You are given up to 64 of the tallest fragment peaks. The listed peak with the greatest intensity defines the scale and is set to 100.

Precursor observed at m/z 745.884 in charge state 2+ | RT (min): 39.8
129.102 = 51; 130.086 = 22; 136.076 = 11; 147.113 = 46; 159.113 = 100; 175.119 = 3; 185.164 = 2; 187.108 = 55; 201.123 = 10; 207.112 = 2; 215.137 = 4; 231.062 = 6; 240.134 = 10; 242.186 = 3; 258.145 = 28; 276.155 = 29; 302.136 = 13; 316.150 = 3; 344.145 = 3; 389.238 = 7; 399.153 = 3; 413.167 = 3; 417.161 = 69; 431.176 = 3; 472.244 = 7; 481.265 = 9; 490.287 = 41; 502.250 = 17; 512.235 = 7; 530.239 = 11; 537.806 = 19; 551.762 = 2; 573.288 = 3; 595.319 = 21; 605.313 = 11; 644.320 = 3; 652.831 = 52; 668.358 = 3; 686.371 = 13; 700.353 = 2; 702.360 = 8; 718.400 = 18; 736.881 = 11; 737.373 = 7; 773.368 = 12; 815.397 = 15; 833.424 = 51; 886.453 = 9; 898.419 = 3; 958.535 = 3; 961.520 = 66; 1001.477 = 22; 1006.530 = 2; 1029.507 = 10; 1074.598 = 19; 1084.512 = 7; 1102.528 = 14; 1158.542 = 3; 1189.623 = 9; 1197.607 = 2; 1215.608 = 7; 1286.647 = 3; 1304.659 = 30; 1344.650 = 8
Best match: SVDDIKDLDTLEK
Probability: 0.99
PTMs: none | Elemental formula: C63H107N15O26 | Calculated mass: 1489.7512 Da | Explained intensity: 89% | Cleavages seen: 12 of 12 | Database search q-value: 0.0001 | Residues whose order the peaks leave open: none
Labelled peaks:
m/z 129.102: y1-H2O
m/z 130.086: y1-NH3
m/z 147.113: y1
m/z 159.113: a2
m/z 187.108: b2
m/z 215.137: int. TL
m/z 231.062: int. DD
m/z 242.186: int. IK
m/z 258.145: y2-H2O
m/z 276.155: y2
m/z 302.136: b3
m/z 344.145: int. DDI
m/z 389.238: y3
m/z 399.153: b4-H2O
m/z 417.161: b4
m/z 481.265: y8²⁺
m/z 490.287: y4
m/z 502.250: a5
m/z 512.235: b5-H2O
m/z 530.239: b5
m/z 537.806: y9²⁺
m/z 551.762: b10²⁺
m/z 595.319: y10²⁺
m/z 605.313: y5
m/z 644.320: y11-NH3²⁺
m/z 652.831: y11²⁺
m/z 702.360: y12²⁺
m/z 718.400: y6
m/z 736.881: precursor-H2O²⁺
m/z 737.373: precursor-NH3²⁺
m/z 773.368: b7
m/z 833.424: y7
m/z 886.453: b8
m/z 961.520: y8
m/z 1001.477: b9
m/z 1074.598: y9
m/z 1084.512: b10-H2O
m/z 1102.528: b10
m/z 1189.623: y10
m/z 1197.607: b11-H2O
m/z 1215.608: b11
m/z 1286.647: y11-H2O
m/z 1304.659: y11
m/z 1344.650: b12

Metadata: Digestion of the proteins employed trypsin.